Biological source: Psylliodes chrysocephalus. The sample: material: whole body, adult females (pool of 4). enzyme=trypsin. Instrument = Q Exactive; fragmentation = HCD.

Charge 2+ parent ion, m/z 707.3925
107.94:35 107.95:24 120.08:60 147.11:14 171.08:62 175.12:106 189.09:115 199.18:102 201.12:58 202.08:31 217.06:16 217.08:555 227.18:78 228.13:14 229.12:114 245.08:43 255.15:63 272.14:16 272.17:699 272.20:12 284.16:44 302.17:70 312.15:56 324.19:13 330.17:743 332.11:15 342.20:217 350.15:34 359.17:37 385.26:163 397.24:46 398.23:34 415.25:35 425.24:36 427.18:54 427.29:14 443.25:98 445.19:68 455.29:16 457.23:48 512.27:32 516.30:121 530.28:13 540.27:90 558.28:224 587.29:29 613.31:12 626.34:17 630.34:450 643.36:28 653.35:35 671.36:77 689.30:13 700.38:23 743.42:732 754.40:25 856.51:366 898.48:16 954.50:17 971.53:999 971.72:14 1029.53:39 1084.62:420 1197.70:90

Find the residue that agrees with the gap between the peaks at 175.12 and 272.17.
The gap equals 97.05 and corresponds to proline (P), which has a residue mass of 97.05.

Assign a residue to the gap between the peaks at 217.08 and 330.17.
It works out to 113.09, which fits leucine or isoleucine (L/I) (residue mass 113.08).

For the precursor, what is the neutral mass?
By the relation M = (m/z − 1.00728) × 2, M is 1412.770 Da.

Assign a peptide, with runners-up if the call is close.
TDLLDILNMIPR (confidence 99%)

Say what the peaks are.
971.53	y8
330.17	b3
743.42	y6
272.17	y2
217.08	b2
630.34	y5
1084.62	y9
856.51	y7
558.28	b5
342.20	internal DLL
385.26	y3
516.30	y4
189.09	a2
229.12	internal DL
175.12	y1
199.18	internal LL-CO
443.25	b4
540.27	b5-H2O
1197.70	y10
227.18	internal LL
671.36	b6
302.17	a3
255.15	y2-NH3
201.12	internal DL-CO
312.15	b3-H2O
457.23	internal DLLD
1029.53	b9
425.24	b4-H2O
415.25	a4
653.35	b6-H2O
643.36	a6
954.50	y8-NH3
455.29	internal LLDI
228.13	internal LN
530.28	a5
613.31	y5-NH3

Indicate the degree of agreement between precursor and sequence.
The computed m/z is 707.3921; the error is therefore +0.5 ppm.

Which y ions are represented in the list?
y1, y2, y3, y4, y5, y6, y7, y8, y9 and y10.

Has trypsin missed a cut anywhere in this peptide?
None.